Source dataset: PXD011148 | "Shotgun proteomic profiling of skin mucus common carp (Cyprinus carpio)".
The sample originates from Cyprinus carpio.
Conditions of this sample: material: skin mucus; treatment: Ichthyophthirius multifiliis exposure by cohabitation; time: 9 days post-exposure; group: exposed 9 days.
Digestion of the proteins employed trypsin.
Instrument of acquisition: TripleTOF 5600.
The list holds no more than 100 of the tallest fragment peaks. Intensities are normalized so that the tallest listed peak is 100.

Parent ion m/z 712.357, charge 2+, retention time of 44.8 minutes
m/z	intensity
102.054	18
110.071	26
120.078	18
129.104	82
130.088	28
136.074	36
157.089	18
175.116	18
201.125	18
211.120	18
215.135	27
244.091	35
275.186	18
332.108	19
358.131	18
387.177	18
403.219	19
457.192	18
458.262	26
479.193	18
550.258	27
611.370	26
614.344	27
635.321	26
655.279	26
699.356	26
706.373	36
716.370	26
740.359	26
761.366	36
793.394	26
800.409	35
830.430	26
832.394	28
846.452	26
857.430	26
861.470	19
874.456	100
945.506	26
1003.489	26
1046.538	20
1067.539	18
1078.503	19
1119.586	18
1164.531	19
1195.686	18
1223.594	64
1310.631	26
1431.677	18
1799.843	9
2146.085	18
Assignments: immonium E 102.054, immonium Y 136.074, y1 175.116, b2 201.125, b5 550.258, y6 761.366, y7-NH3 857.430, y7 874.456, y8 1003.489, y10 1223.594, y11 1310.631
Hits:
1) ISGYEIEESIQR, likely
2) LSGYEIEESIQR, long shot